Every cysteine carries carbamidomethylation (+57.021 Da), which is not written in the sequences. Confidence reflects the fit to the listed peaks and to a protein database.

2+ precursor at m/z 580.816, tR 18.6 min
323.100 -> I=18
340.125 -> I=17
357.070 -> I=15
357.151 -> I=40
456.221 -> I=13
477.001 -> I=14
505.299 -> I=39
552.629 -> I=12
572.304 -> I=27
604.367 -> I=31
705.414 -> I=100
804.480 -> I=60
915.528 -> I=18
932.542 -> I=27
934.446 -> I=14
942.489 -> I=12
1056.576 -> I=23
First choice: NNQVTVTGSLK, 0.99
Modified residues: none | Explained intensity: 74% | Bond coverage: 5 of 10 | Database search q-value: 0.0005 | From protein: 3-deoxy-D-manno-octulosonic acid transferase (waaA, P0AC77) | Protein positions: 198-208 | Neutral mass: 1159.617 Da | Order not fixed by the main ion series: T7-K11
Ions assigned:
- y7, 705.414
- y8, 804.480
- b3, 357.151
- y5, 505.299
- y6, 604.367
- y9, 932.542
- precursor-NH3^2+, 572.304
- b3-NH3, 340.125
- b4, 456.221

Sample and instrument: The sample was taken from Escherichia coli. Experimental condition: extract: anti-FLAG magnetic bead pull-down. Enzymatic digestion was performed using trypsin. The spectra were recorded on Orbitrap Exploris 480.